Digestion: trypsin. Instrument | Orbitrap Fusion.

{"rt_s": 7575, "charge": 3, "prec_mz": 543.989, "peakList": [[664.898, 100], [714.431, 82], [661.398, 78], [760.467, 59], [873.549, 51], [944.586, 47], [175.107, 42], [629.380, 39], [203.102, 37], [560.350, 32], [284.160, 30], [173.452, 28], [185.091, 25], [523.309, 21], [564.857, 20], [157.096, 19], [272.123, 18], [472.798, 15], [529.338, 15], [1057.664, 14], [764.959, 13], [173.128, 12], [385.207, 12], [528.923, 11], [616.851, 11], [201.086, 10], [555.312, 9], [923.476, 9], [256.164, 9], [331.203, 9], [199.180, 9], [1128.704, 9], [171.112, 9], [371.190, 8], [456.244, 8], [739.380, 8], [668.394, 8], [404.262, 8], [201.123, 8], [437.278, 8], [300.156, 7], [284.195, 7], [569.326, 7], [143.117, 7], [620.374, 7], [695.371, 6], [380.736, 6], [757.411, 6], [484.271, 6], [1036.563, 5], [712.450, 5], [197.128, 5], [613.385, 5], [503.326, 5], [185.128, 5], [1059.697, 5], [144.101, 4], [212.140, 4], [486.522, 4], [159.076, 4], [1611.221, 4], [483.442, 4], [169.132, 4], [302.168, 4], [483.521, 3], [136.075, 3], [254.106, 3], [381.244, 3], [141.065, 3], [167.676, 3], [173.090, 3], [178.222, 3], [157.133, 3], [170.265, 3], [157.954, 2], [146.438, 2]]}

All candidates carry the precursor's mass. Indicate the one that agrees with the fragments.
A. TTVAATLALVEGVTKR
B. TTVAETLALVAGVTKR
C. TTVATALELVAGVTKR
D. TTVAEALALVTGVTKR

Result: D, TTVAEALALVTGVTKR. Ion types: b and y; matched: 9 for A, 11 for B, 9 for C and 22 for D.

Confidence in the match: 0.99
Annotation: 664.898 -> y13++, 714.431 -> y14++, 661.398 -> y6+, 760.467 -> y7+, 873.549 -> y8+, 944.586 -> y9+, 175.107 -> a2+, 629.380 -> y12++, 203.102 -> b2+, 560.350 -> y5+, 284.160 -> b3-H2O+, 185.091 -> b2-H2O+, 564.857 -> y11++, 157.096 -> int GV, 272.123 -> int AEA, 472.798 -> y9++, 529.338 -> y10++, 1057.664 -> y10+, 764.959 -> y15++, 173.128 -> int TV-CO, 385.207 -> int AEAL, 201.086 -> int AE, 256.164 -> int ALA, 331.203 -> y6++, 1128.704 -> y11+, 171.112 -> int VA, 371.190 -> int VAEA, 404.262 -> y3+, 201.123 -> int TV, 437.278 -> y8++, 300.156 -> int VAE, 284.195 -> int ALV, 143.117 -> int VA-CO, 620.374 -> y12-H2O++, 380.736 -> y7++, 757.411 -> b8+, 503.326 -> y4+, 185.128 -> int AL, 159.076 -> int TG, 302.168 -> b3+, 141.065 -> int TG-H2O, 173.090 -> int AE-CO, 157.133 -> int AL-CO